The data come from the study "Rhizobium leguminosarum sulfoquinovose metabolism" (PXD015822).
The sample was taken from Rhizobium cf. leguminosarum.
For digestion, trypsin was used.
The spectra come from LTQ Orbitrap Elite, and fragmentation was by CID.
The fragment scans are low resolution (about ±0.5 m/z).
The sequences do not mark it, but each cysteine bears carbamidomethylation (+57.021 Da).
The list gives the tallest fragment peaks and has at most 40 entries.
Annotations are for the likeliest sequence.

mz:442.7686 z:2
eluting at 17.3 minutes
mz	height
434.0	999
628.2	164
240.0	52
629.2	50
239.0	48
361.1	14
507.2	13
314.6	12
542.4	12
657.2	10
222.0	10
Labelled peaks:
- 239.0: b2-H2O
- 240.0: b2-NH3
- 434.0: parent-H2O^2
- 628.2: y6
- 629.2: y6+i
Proposed peptide: QKPAVSVR
Est. probability: 90%
Mods: none
Precursor error: -1.5 ppm
Intensity explained: 95%
Neutral mass: 883.523 Da